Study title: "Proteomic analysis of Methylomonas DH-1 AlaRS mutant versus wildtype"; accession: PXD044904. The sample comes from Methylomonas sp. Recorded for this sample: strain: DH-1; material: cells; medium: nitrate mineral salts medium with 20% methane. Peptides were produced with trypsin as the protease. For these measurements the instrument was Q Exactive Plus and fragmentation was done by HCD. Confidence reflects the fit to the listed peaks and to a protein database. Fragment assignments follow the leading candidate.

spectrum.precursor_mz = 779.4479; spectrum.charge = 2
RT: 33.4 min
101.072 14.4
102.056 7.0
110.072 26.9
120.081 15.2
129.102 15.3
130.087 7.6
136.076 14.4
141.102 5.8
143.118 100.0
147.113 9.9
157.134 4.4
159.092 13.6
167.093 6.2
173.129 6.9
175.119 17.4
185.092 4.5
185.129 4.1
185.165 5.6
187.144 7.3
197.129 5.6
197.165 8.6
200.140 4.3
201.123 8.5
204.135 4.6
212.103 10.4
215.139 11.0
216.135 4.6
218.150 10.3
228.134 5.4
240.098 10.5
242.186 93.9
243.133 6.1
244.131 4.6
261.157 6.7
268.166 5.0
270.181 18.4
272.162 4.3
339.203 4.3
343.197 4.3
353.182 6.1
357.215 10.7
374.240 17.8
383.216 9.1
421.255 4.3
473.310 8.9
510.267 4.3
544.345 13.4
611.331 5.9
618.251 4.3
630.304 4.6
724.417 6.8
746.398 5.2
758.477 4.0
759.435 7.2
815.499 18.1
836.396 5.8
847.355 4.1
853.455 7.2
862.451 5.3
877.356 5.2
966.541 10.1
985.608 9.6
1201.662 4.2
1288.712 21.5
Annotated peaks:
- y_1+ +K, 147.11
- y_2+ +A, 218.15
- y_4+ +GV, 374.24
- y_5+ +V, 473.31
- y_6+ +A, 544.35
- y_8+ +TI, 758.48
- y_9+ +G, 815.50
- y_11+ +GI, 985.61
- y_14+ +SSE, 1288.71
- b_2+ +[Carbamidomethyl]-LV, 270.18
- b_3+ +S, 357.22
- b_6+ +SEG, 630.30
- y_1-H2O+, 129.10
- y_1-NH3+, 130.09
- y_2-H2O+, 200.14
- y_2-NH3+, 201.12
- b_3-H2O+, 339.20
- a_1+, 143.12
- a_2+, 242.19
- internal IA-CO, 157.13
- internal IA, 185.13
- internal TI-CO, 187.14
- internal TI-H2O, 197.13
- internal TI, 215.14
- internal GIG, 228.13
- internal IGT, 272.16
- internal GTIA, 343.20
- Imm-E, 102.06
Candidate: [Carbamidomethyl]-LVSSEGIGTIAVGVAK, 70%
Precursor neutral mass: 1556.881 Da